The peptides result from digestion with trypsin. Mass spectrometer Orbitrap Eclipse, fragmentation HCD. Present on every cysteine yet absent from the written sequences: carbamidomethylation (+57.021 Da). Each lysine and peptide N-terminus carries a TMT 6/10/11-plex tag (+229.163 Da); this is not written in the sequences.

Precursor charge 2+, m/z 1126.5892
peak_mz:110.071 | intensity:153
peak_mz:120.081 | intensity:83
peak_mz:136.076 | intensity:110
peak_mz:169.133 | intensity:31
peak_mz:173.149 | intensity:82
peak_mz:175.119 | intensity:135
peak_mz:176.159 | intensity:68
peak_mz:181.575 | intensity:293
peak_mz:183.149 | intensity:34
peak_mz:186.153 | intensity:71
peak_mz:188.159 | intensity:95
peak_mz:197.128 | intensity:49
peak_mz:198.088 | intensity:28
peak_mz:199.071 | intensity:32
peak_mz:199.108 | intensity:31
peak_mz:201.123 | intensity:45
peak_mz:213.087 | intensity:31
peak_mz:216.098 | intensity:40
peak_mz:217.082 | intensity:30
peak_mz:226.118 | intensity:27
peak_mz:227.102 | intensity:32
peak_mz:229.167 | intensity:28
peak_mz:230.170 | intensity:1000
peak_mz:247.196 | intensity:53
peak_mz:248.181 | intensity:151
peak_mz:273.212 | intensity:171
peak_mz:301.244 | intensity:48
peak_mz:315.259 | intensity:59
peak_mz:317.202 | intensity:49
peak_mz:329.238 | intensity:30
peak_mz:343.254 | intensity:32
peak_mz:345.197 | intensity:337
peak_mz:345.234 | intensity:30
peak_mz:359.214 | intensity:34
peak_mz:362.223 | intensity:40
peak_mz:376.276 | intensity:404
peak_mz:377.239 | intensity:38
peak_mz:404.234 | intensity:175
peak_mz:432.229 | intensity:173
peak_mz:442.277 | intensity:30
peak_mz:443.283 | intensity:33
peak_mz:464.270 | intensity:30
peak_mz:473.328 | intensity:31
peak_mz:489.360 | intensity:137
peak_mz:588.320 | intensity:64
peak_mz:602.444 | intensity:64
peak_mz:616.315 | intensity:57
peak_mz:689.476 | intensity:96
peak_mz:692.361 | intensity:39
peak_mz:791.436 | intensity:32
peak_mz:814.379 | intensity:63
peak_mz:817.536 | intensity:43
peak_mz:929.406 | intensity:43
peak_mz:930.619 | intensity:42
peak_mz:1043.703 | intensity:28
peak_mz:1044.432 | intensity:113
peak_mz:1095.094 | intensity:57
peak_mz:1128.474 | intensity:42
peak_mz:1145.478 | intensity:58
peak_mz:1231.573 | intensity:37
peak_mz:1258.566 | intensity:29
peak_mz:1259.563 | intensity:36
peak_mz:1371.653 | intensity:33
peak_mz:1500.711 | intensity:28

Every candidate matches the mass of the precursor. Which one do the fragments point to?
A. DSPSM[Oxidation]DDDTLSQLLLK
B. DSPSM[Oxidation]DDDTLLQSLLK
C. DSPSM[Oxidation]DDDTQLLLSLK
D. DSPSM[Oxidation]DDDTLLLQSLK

DSPSM[Oxidation]DDDTLLQSLLK, labeled B. The b and y ions that match come to 8 for A, 10 for B, 7 for C and 8 for D.

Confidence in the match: 0.99
Assignments: 230.170 cleaved tag | 317.202 a1 | 345.197 b1 | 376.276 y1 | 404.234 a2 | 432.229 b2 | 489.360 y2 | 588.320 a4 | 602.444 y3 | 616.315 b4 | 689.476 y4 | 814.379 b6-CH4SO | 817.536 y5 | 929.406 b7-CH4SO | 930.619 y6 | 1043.703 y7 | 1044.432 b8-CH4SO | 1145.478 b9-CH4SO | 1258.566 b10-CH4SO | 1259.563 b10-CH4SO M+1 | 1371.653 b11-CH4SO